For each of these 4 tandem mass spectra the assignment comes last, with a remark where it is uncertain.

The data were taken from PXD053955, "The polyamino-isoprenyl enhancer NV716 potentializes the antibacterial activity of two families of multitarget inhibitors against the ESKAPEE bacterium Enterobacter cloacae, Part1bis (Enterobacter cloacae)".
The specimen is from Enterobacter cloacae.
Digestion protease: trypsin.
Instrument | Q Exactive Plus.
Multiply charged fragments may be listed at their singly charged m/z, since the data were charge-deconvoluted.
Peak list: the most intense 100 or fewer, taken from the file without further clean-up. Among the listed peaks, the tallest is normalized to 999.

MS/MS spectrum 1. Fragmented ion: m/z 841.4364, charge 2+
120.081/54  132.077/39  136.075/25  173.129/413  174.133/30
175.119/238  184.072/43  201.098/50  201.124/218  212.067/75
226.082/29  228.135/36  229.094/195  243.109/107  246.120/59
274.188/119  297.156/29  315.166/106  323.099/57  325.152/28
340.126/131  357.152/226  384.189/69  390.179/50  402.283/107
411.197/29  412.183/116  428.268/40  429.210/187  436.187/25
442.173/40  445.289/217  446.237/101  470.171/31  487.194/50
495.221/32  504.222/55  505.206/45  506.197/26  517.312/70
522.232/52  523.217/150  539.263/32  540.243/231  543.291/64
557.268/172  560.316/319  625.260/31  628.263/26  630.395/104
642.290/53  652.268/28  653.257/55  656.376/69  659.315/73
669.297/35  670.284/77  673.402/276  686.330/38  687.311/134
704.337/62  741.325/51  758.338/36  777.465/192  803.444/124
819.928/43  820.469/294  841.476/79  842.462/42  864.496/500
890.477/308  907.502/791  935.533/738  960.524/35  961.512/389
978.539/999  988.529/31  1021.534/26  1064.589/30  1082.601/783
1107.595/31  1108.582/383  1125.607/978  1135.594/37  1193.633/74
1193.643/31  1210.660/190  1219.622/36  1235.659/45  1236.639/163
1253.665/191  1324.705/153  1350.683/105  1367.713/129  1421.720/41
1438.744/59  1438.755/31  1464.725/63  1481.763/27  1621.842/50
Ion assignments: 175.119: y1 +R, 274.188: y2 +V, 445.289: y3 +K(+43.01), 560.316: y4 +D, 673.402: y5 +I, 820.469: y6 +F, 907.502: y7 +S, 978.539: y8 +A, 1125.607: y9 +F, 1253.665: y10 +Q, 1367.713: y11 +N, 1481.763: y12 +N, 201.124: b2 +SL, 315.166: b3 +N, 429.210: b4 +N, 557.268: b5 +Q, 704.337: b6 +F, 543.291: y4-17, 656.376: y5-17, 803.444: y6-17, 890.477: y7-17, 960.524: y8-18, 961.512: y8-17, 1107.595: y9-18, 1108.582: y9-17, 1235.659: y10-18, 1236.639: y10-17, 1350.683: y11-17, 1464.725: y12-17, 297.156: b3-18, 411.197: b4-18, 412.183: b4-17, 539.263: b5-18, 540.243: b5-17, 686.330: b6-18, 687.311: b6-17, 173.129: a2, 201.098: internal NN-28, 228.135: internal LN, 229.094: internal NN, 243.109: internal NQ, 357.152: internal NNQ, 390.179: internal NQF, 504.222: internal NNQF, 120.081: F immonium, 174.133: a2+i
Match: SLNNQFASFIDK(+43.01)VR (strong, 90%)
Bond coverage: 12 of 13

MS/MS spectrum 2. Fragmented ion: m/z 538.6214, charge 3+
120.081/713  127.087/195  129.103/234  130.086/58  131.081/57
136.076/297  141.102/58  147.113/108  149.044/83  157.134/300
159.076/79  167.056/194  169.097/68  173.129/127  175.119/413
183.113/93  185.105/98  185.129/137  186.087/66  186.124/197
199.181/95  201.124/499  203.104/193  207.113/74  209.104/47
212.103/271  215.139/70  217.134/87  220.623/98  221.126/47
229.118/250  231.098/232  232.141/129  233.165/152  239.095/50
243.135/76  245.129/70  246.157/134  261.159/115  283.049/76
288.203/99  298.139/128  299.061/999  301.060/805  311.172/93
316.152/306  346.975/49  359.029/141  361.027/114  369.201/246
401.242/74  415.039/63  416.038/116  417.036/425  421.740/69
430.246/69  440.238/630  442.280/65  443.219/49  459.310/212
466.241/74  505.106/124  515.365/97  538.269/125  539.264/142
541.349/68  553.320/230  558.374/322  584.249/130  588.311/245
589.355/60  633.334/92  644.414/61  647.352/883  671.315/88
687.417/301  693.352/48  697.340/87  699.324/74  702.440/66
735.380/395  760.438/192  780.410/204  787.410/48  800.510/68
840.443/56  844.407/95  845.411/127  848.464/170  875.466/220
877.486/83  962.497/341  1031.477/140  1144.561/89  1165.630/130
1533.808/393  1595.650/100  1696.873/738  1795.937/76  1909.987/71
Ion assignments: 175.119: y1 +R, 288.203: y2 +I, 459.310: y3 +K(+43.01), 558.374: y4 +V, 687.417: y5 +E, 800.510: y6 +L, 185.129: b2 +AL, 443.219: b4 +EE, 699.324: b7 +ANA, 442.280: y3-17, 541.349: y4-17, 157.134: a2
Match: ALEEANADLEVK(+43.01)IR (weak, 40%)

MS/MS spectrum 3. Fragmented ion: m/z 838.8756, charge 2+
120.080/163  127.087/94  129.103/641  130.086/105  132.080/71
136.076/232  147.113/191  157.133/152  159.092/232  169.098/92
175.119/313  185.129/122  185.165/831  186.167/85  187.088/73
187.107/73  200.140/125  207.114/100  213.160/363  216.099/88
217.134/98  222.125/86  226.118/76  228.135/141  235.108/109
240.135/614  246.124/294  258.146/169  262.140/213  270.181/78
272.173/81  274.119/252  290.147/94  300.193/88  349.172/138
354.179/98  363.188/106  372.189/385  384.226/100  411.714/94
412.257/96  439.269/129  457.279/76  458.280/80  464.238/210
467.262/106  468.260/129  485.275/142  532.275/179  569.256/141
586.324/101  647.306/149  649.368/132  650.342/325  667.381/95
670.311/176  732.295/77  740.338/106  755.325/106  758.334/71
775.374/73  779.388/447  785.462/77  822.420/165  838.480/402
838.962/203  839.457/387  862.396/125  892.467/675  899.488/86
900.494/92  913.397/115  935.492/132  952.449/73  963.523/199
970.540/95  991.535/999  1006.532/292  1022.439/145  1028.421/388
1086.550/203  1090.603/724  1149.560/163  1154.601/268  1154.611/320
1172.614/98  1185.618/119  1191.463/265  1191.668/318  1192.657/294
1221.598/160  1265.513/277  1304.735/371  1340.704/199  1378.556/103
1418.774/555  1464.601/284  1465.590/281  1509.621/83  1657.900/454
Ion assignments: 147.113: y1 +K, 262.140: y2 +N(+0.98), 349.172: y3 +S, 569.256: y5 +GY, 670.311: y6 +T, 913.397: y8 +NE, 1028.421: y9 +D, 1464.601: y12 +SWY, 213.160: b2 +LV, 300.193: b3 +S, 129.103: y1-18, 130.086: y1-17, 468.260: b4-18, 185.165: a2, 136.076: Y immonium, 159.092: W immonium, 186.167: a2+i
Match: LVSWYDNETGYSN(+0.98)K (very strong, 99%)
Bond coverage: 9 of 13

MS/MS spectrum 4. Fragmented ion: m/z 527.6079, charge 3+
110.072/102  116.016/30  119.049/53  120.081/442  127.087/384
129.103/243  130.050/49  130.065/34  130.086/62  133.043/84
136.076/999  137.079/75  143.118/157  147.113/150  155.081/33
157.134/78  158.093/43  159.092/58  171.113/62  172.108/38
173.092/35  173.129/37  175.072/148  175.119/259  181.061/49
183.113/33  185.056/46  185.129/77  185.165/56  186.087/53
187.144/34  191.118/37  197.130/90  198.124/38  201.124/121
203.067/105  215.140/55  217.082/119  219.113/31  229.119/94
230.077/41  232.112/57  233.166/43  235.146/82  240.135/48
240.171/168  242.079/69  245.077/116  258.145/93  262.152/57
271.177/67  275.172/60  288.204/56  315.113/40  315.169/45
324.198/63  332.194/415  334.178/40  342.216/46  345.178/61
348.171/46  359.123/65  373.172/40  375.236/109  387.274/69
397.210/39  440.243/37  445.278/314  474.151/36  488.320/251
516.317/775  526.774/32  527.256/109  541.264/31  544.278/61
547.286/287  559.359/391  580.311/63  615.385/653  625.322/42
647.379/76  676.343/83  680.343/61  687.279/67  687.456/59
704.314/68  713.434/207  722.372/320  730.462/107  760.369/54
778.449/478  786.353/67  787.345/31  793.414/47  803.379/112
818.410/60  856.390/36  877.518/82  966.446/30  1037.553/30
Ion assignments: 147.113: y1 +K, 275.172: y2 +Q, 332.194: y3 +G, 445.278: y4 +I, 516.317: y5 +A, 615.385: y6 +V, 778.449: y7 +Y, 877.518: y8 +V, 1037.553: y9 +C(+57.02), 203.067: b2 +DS, 373.172: b4 +GI, 544.278: b5 +K(+43.01), 704.314: b6 +C(+57.02), 803.379: b7 +V, 966.446: b8 +Y, 625.322: b11^2 +VAI, 129.103: y1-18, 130.086: y1-17, 258.145: y2-17, 315.169: y3-17, 185.056: b2-18, 242.079: b3-18, 687.279: b6-17, 786.353: b7-17, 175.072: a2, 345.178: a4, 143.118: internal GI-28, 157.134: internal AI-28, 158.093: internal GQ-28, 171.113: internal GI, 185.129: internal AI, 186.087: internal GQ, 334.178: internal YVA, 342.216: internal GIK(+43.01), 133.043: C(cam) immonium, 136.076: Y immonium, 137.079: Y immonium+i
Match: DSGIK(+43.01)C(+57.02)VYVAIGQK (strong, 90%)
Bond coverage: 11 of 13